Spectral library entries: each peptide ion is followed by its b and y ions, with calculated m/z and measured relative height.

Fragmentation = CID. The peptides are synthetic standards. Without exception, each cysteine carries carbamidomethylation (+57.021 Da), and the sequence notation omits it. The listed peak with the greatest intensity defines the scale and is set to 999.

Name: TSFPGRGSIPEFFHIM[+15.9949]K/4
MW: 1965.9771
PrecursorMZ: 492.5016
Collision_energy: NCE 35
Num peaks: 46
147.11 29 y1
182.10 12 y4+++
189.09 942 b2
204.12 8 y3++
231.12 22 y5+++
272.65 47 y4++
280.15 13 y6+++
294.15 68 y2
323.16 6 y7+++
336.16 183 b3
346.18 97 y5++
352.18 14 b7++
355.51 152 y8+++
393.21 36 y9+++
407.23 147 y3
419.72 283 y6++
422.22 30 y10+++
433.21 48 b4
441.23 111 y11+++
452.24 174 b9++
484.24 575 y7++
493.26 10 y12+++
500.76 163 b10++
512.27 268 y13+++
532.77 999 y8++
544.29 47 y4
558.62 33 b15+++
565.29 144 b11++
607.63 277 b16+++
632.82 114 y10++
638.82 81 b12++
661.33 57 y11++
691.36 140 y5
703.35 43 b7
712.35 18 b13++
739.38 14 y12++
790.38 17 b8
816.42 217 y14++
837.43 3 b15++
838.43 124 y6
903.47 48 b9
933.47 2 y16++
967.47 19 y7
1000.52 3 b10
1064.52 59 y8
1129.56 1 b11

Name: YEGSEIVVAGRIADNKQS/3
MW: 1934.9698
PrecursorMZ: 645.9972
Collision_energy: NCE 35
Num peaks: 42
234.11 4 y2
293.11 81 b2
296.14 1 y5++
350.13 7 b3
362.20 3 y3
388.20 2 y7++
437.17 6 b4
466.25 2 y8++
476.25 30 y4
494.76 19 y9++
530.28 27 y10++
566.21 11 b5
579.81 43 y11++
581.30 17 b11++
591.27 10 y5
629.35 47 y12++
662.31 10 y6
673.36 4 b13++
679.29 6 b6
685.89 66 y13++
730.87 15 b14++
750.41 57 y14++
775.39 8 y7
778.36 9 b7
787.89 4 b15++
793.93 28 y15++
822.44 999 y16++
851.94 10 b16++
877.43 25 b8
886.96 97 y17++
915.97 8 b17++
931.50 1 y8
948.47 7 b9
988.52 2 y9
1005.49 1 b10
1059.55 3 y10
1158.62 2 y11
1161.59 2 b11
1257.69 1 y12
1274.67 1 b12
1345.71 1 b13
1574.78 1 b15

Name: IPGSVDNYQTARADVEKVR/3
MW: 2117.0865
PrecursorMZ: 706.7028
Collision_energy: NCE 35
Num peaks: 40
211.14 7 b2
266.17 2 y4++
268.17 6 b3
274.19 3 y2
355.20 12 b4
373.21 1 y6++
402.28 45 y3
454.27 13 b5
486.78 14 y8++
522.30 14 y9++
531.32 8 y4
569.29 32 b6
572.83 40 y10++
630.39 86 y5
636.85 63 y11++
651.83 12 b12++
683.34 7 b7
687.34 24 b13++
718.39 54 y12++
744.86 35 b14++
745.42 35 y6
775.41 363 y13++
794.39 5 b15++
816.46 15 y7
832.92 458 y14++
846.40 2 b8
858.91 32 b16++
882.46 221 y15++
922.96 13 b17++
925.97 204 y16++
954.48 999 y17++
972.49 34 b18++
972.56 34 y8
974.46 9 b9
1003.01 338 y18++
1043.60 1 y9
1075.51 2 b10
1144.64 1 y10
1146.54 2 b11
1716.82 1 b16

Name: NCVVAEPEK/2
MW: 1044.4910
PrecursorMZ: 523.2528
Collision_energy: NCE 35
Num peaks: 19
147.11 1 y1
251.63 1 y4++
275.08 521 b2
276.16 50 y2
287.15 1 y5++
336.68 1 y6++
373.21 212 y3
374.15 520 b3
386.22 4 y7++
466.23 123 y8++
473.22 216 b4
502.25 208 y4
544.25 81 b5
573.29 471 y5
672.36 999 y6
673.30 374 b6
771.42 998 y7
899.39 26 b8
931.46 3 y8

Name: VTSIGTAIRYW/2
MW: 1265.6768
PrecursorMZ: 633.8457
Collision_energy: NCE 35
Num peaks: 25
201.12 74 b2
205.10 120 y1
288.16 36 b3
368.16 417 y2
401.24 78 b4
405.22 27 y6++
433.73 23 y7++
450.27 53 b9++
458.26 51 b5
490.27 17 y8++
524.26 637 y3
531.80 93 b10++
533.79 198 y9++
559.31 48 b6
584.31 62 y10++
637.35 33 y4
708.38 371 y5
743.43 109 b8
809.43 305 y6
866.45 999 y7
899.53 537 b9
979.54 117 y8
1062.59 392 b10
1066.57 253 y9
1167.62 15 y10

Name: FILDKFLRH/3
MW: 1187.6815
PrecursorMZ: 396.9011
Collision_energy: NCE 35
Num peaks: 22
156.08 13 y1
213.13 1 y3++
261.16 87 b2
286.67 17 y4++
309.19 1 b5++
312.18 7 y2
350.72 60 y5++
374.24 5 b3
382.72 2 b6++
408.23 27 y6++
425.26 17 y3
439.26 1 b7++
464.77 999 y7++
489.27 6 b4
517.31 15 b8++
521.31 65 y8++
572.33 14 y4
617.37 4 b5
700.43 2 y5
764.43 1 b6
815.45 1 y6
877.52 1 b7

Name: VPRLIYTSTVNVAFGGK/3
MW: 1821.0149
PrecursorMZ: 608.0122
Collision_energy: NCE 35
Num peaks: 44
177.12 11 b3++
197.13 12 b2
204.13 19 y2
240.13 4 y5++
261.16 84 y3
290.20 7 b5++
346.69 28 y7++
353.23 38 b3
371.73 36 b6++
396.22 71 y8++
408.22 285 y4
422.26 115 b7++
446.75 36 y9++
465.77 45 b8++
466.31 58 b4
479.26 392 y5
490.26 92 y10++
516.30 367 b9++
540.79 86 y11++
565.83 483 b10++
578.33 225 y6
579.40 152 b5
622.85 284 b11++
672.39 375 b12++
692.37 999 y7
707.91 312 b13++
735.40 20 y14++
742.46 117 b6
781.44 237 b14++
791.44 375 y8
809.95 95 b15++
813.45 43 y15++
838.46 86 b16++
843.51 123 b7
861.98 41 y16++
892.49 151 y9
930.54 61 b8
979.52 94 y10
1031.59 80 b9
1080.57 16 y11
1130.66 13 b10
1243.63 2 y12
1244.70 6 b11
1414.81 1 b13